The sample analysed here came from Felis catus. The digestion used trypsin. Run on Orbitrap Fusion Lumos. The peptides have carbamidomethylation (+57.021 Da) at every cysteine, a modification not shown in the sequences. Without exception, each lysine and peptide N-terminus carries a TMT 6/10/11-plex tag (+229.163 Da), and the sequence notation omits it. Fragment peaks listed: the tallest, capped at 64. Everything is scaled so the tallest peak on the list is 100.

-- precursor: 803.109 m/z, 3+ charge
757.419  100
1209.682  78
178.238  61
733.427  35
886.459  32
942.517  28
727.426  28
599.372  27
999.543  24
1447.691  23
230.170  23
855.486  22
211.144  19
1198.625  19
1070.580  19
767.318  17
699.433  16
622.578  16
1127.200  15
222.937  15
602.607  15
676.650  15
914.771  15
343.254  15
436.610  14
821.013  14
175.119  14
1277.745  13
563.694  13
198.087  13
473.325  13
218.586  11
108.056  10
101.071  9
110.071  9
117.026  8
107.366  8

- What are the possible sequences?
  LQQQQSQQPLLEPSPVTTR
Confidence: confident

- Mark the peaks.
  y1 at 175.119, y7 at 757.419, y8 at 886.459, y9 at 999.543, y11 at 1209.682, b1 at 343.254, b3 at 599.372, b4 at 727.426, b5 at 855.486, b6 at 942.517, b7 at 1070.580, b8 at 1198.625, a4 at 699.433, int(PL) at 211.144, Q immonium at 101.071, intact tag at 230.170